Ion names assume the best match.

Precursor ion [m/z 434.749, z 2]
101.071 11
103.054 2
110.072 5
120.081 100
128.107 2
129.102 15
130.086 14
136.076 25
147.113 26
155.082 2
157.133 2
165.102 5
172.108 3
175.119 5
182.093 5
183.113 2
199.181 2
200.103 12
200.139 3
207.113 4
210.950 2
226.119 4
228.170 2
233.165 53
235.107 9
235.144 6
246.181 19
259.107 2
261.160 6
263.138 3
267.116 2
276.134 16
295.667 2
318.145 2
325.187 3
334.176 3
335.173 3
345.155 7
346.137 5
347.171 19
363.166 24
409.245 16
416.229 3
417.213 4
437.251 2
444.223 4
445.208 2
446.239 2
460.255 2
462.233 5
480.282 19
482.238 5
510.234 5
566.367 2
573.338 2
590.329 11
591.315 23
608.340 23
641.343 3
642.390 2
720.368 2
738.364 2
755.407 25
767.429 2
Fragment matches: y1 +K = 147.113, y2 +V = 246.181, y3 +Y = 409.245, y4 +A = 480.282, y5 +Q = 608.340, y6 +F = 755.407, b2 +LF = 261.160, b4 +QA = 460.255, y1-H2O = 129.102, y1-NH3 = 130.086, y2-H2O = 228.170, y5-NH3 = 591.315, a2 = 233.165, QA-CO internal = 172.108, QA internal = 200.103, AY-CO internal = 207.113, AY internal = 235.107, YV-CO internal = 235.144, YV internal = 263.138, FQ internal = 276.134, AYV internal = 334.176, FQA internal = 347.171, QAY internal = 363.166, QAYV internal = 462.233, FQAY internal = 510.234, Q immonium = 101.071, F immonium = 120.081, Y immonium = 136.076
Best match: LFQAYVK
Estimated confidence: 99%
Formula: C43H65N9O10 | Calculated monoisotopic mass: 867.4854 Da | Intensity explained: 81% | Cleavages seen: 6 of 6 | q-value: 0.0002 | Residues whose order the peaks leave open: none

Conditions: Taxon: Drosophila melanogaster. The proteins had been digested by trypsin. Note that the data were acquired on Q Exactive with HCD fragmentation.